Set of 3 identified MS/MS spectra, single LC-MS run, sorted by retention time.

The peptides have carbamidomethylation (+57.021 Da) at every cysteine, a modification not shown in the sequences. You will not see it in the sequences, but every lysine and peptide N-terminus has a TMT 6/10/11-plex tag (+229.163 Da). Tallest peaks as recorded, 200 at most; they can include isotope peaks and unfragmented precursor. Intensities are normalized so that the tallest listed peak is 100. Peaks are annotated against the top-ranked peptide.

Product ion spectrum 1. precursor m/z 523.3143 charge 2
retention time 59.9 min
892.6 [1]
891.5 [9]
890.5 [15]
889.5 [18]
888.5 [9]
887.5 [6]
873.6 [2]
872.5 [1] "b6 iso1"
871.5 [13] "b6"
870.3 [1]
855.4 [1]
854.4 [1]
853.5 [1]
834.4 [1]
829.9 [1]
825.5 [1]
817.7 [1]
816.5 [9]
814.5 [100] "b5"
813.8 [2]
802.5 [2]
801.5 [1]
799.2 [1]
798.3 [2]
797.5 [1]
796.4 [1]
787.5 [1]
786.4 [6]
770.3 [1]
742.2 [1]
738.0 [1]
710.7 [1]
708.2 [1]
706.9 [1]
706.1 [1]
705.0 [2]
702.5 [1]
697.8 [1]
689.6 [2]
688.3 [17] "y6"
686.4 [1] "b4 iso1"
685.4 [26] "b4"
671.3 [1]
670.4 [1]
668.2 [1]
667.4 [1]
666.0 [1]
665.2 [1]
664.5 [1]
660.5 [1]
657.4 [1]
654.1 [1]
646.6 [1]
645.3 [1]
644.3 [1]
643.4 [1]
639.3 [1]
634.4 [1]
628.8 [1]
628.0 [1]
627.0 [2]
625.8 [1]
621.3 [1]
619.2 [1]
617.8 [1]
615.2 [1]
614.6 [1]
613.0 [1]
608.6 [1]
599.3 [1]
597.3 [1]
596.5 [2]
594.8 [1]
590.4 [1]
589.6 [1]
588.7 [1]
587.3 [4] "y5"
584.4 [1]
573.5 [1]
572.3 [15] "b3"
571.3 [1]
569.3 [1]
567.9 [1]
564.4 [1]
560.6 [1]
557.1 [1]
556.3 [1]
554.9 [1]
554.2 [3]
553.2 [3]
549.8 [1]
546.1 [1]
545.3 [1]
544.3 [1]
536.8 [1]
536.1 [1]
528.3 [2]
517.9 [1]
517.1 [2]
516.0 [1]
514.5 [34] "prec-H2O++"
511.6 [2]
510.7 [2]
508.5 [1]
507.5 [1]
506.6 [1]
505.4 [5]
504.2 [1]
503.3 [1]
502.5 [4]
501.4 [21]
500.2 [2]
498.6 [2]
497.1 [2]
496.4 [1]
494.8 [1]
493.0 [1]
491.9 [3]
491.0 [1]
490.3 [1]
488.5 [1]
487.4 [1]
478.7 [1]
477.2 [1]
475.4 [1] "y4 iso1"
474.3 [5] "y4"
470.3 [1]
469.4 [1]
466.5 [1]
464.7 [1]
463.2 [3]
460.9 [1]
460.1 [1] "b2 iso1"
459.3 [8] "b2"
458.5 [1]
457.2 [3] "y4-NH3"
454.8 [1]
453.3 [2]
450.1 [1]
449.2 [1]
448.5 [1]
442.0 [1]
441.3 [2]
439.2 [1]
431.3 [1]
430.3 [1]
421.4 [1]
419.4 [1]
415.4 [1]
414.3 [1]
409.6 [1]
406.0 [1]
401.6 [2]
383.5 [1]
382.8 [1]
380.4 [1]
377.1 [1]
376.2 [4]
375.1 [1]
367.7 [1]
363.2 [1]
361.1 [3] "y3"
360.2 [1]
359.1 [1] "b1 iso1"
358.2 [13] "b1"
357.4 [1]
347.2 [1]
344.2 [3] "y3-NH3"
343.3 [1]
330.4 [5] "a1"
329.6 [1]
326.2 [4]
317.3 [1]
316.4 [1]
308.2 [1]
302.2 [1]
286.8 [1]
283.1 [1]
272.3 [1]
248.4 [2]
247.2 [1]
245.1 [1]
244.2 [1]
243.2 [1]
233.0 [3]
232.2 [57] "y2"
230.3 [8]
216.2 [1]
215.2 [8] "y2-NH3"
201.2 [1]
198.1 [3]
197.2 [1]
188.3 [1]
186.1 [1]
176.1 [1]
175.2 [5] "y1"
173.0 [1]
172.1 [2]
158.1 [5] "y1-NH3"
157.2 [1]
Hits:
1. QTLLEGR 0.99

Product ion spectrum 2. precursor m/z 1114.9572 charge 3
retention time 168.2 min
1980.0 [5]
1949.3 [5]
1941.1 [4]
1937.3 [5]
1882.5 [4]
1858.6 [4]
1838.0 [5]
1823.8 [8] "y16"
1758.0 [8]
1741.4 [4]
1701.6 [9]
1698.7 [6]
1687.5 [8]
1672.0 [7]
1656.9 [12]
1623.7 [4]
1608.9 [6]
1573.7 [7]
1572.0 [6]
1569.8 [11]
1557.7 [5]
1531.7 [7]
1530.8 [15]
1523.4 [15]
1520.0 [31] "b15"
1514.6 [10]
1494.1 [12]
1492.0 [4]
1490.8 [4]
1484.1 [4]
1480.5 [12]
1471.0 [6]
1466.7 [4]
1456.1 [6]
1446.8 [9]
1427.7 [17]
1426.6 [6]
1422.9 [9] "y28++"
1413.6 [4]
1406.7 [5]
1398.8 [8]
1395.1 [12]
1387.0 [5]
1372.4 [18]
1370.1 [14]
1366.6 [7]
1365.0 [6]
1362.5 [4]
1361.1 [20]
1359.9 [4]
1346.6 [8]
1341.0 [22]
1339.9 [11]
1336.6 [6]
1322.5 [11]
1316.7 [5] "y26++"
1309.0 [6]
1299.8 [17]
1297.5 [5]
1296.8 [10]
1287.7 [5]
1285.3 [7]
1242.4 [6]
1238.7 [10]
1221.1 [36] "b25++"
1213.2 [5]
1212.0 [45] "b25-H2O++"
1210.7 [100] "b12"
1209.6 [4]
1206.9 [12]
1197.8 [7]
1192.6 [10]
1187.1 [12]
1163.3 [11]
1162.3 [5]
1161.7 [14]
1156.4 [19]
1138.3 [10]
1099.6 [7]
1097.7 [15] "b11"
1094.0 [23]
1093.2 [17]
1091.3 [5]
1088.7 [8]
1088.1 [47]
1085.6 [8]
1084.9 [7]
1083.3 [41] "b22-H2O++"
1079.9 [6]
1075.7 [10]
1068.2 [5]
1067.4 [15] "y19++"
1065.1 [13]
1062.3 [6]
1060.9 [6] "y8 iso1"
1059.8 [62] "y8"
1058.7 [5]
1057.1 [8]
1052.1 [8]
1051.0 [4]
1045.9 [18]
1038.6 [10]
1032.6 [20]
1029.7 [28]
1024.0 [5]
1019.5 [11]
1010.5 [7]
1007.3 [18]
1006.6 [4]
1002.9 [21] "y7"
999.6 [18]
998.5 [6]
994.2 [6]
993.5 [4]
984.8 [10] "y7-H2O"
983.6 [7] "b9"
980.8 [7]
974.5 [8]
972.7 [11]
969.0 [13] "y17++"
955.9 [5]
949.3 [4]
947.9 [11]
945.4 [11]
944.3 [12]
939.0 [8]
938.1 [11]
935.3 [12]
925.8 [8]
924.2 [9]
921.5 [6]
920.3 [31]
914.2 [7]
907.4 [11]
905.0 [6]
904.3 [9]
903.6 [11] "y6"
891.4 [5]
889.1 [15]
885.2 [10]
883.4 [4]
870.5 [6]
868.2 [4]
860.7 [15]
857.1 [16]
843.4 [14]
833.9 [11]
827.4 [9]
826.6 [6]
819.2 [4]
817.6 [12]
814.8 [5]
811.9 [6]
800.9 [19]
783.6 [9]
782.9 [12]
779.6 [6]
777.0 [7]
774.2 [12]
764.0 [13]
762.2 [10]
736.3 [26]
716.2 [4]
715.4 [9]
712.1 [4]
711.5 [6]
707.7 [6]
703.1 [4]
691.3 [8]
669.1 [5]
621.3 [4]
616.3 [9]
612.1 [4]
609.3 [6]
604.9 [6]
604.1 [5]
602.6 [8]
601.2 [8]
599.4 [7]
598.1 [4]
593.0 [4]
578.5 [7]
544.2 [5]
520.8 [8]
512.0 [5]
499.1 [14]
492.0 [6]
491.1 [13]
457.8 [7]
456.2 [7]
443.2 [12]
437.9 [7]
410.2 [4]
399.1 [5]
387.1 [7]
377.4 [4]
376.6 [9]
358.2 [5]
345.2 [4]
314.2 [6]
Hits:
1. GVIVIASGGGGIPVISDEAGGFTGVEAVIDK 0.90

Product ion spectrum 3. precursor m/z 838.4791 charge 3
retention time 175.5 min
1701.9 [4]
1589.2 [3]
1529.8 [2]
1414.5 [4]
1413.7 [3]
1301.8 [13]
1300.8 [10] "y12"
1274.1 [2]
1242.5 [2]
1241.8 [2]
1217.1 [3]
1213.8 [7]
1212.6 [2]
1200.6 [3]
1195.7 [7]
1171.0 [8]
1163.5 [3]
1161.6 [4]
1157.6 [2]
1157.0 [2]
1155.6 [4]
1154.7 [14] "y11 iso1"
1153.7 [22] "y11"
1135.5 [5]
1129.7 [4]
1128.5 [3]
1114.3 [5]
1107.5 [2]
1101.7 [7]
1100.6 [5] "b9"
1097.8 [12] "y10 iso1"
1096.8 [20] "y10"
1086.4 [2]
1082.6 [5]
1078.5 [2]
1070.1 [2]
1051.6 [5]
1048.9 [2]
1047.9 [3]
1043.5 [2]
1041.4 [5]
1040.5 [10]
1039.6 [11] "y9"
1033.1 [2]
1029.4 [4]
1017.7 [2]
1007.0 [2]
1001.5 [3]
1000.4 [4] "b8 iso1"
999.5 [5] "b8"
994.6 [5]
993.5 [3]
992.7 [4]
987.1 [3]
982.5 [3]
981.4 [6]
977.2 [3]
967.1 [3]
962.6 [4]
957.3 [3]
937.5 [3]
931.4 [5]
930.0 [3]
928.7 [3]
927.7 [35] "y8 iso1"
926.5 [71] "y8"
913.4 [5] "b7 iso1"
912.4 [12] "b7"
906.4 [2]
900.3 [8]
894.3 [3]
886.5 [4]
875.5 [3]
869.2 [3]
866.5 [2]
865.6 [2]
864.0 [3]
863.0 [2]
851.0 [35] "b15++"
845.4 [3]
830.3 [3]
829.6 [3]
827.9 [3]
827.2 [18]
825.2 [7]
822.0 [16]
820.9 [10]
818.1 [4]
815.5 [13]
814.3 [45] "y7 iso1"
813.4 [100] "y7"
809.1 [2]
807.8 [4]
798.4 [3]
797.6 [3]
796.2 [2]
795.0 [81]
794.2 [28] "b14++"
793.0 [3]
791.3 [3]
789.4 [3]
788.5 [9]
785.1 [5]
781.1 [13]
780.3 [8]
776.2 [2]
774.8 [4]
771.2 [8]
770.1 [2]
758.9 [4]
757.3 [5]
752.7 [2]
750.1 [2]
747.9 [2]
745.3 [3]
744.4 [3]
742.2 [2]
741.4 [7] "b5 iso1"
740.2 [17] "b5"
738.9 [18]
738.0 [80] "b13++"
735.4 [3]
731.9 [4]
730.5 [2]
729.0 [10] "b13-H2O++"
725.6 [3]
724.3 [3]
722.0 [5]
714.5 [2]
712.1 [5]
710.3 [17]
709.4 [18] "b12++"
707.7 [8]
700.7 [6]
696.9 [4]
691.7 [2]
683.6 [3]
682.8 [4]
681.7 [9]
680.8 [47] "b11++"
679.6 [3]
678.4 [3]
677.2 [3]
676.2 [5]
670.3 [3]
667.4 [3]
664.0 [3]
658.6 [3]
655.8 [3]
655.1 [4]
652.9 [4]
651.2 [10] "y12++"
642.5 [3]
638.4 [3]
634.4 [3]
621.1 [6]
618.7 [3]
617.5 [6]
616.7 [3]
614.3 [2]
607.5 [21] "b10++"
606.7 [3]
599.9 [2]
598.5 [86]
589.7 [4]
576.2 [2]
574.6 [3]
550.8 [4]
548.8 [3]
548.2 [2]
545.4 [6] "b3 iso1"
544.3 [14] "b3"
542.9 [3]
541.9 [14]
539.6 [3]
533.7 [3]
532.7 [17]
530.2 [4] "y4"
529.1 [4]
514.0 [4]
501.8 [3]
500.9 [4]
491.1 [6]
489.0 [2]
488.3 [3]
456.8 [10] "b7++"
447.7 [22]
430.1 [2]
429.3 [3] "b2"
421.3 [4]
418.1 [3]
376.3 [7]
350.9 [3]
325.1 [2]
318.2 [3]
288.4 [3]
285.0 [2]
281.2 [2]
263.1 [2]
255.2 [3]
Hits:
1. QADPVTASTLFGGIIPVSELLR 0.99

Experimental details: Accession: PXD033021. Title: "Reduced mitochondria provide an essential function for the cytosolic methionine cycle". Taxonomy: Paratrimastix pyriformis. Recorded for this sample: material: cells; tmt channels: differential centrifugation subcellular fractions (LOPIT). The enzyme used for digestion was trypsin. Measured on Orbitrap Fusion (CID). The fragment scans are low resolution (about ±0.5 m/z).